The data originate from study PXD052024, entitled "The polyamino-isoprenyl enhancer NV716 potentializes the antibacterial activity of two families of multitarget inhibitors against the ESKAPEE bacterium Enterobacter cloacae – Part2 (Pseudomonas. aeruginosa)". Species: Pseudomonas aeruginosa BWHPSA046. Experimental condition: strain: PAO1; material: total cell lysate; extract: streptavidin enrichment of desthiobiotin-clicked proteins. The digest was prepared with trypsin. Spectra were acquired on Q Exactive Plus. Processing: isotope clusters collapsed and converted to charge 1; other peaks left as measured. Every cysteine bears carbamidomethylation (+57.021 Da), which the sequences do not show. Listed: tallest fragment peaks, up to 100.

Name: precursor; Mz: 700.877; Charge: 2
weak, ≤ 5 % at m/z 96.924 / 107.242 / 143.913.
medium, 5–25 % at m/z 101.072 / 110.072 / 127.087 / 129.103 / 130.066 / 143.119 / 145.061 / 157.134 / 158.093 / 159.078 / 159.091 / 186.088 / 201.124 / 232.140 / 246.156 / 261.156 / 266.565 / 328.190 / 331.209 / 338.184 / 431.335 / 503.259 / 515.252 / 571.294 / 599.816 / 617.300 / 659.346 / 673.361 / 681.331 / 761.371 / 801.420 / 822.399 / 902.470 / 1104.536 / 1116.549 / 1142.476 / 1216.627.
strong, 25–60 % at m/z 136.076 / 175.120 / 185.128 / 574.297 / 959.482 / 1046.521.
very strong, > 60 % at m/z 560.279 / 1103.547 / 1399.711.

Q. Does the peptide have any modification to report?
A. Nope.

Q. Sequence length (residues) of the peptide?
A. Its length is 14 residues.

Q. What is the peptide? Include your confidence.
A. IALGSGTQVQDVGR (confidence 0.99)

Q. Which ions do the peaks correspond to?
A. 175.120 -> y1, 232.140 -> y2, 331.209 -> y3, 574.297 -> y5, 673.361 -> y6, 801.420 -> y7, 902.470 -> y8, 959.482 -> y9, 1046.521 -> y10, 1103.547 -> y11, 1216.627 -> y12, 185.128 -> b2, 158.093 -> y1-NH3, 515.252 -> y10-NH3^2, 599.816 -> y12-H2O^2, 157.134 -> a2, 145.061 -> int(GS), 159.078 -> int(GT), 101.072 -> immonium Q

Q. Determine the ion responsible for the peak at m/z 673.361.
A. The signal at m/z 673.361 corresponds to y6, namely the last 6 residues (VQDVGR), charge 1+.

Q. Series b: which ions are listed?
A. b2.

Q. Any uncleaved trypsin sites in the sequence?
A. No.